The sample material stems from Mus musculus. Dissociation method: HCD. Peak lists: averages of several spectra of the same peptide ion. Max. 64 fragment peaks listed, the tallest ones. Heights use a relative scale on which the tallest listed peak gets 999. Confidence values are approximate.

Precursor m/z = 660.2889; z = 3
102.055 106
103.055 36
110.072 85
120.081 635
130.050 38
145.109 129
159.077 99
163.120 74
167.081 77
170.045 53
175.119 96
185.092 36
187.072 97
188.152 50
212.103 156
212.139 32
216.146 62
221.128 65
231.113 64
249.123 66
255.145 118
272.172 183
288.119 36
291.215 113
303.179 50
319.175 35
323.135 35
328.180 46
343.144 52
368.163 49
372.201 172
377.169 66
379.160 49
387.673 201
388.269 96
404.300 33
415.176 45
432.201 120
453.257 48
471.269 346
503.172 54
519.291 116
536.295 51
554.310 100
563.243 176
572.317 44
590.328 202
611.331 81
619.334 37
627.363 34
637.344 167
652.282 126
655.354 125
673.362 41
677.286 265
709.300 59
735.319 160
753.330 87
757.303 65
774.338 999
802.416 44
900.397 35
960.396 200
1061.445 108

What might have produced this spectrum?
[iTRAQ4plex]-ASS[Phospho]VTTFTGEPNMC[Carbamidomethyl]PR
P(correct): 90%
Close rivals: none

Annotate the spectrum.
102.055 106 immonium E
103.055 36 unassigned
110.072 85 unassigned
120.081 635 immonium F
130.050 38 unassigned
145.109 129 tag ion
159.077 99 internal TG
163.120 74 unassigned
167.081 77 unassigned
170.045 53 unassigned
175.119 96 y1
185.092 36 unassigned
187.072 97 internal GE
188.152 50 a1
212.103 156 internal PN
212.139 32 unassigned
216.146 62 b1
221.128 65 internal TF-CO
231.113 64 internal TF-H2O
249.123 66 internal TF
255.145 118 y2-NH3
272.172 183 y2
288.119 36 internal TGE
291.215 113 unassigned
303.179 50 b2
319.175 35 unassigned
323.135 35 unassigned
328.180 46 unassigned
343.144 52 internal PNM
368.163 49 unassigned
372.201 172 b3-H3PO4
377.169 66 unassigned
379.160 49 y6-NH3++
387.673 201 y6++
388.269 96 unassigned
404.300 33 unassigned
415.176 45 y3-NH3
432.201 120 y3
453.257 48 unassigned
471.269 346 b4-H3PO4
503.172 54 internal PNMC[Carbamidomethyl]
519.291 116 unassigned
536.295 51 unassigned
554.310 100 unassigned
563.243 176 y4
572.317 44 b5-H3PO4
590.328 202 unassigned
611.331 81 unassigned
619.334 37 unassigned
627.363 34 unassigned
637.344 167 unassigned
652.282 126 b5-H2O
655.354 125 unassigned
673.362 41 b6-H3PO4
677.286 265 y5
709.300 59 unassigned
735.319 160 unassigned
753.330 87 b6-H2O
757.303 65 unassigned
774.338 999 y6
802.416 44 unassigned
900.397 35 b7-H2O
960.396 200 y8
1061.445 108 y9

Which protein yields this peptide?
Cysteine-rich protein 2 (Crip2, Q9DCT8), residues 113 to 128.

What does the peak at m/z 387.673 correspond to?
It is y6++ at m/z 387.673: the last 6 residues (PNMCPR), charge 2+.

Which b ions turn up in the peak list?
b1 and b2.

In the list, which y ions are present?
y1, y2, y3, y4, y5, y6, y8 and y9.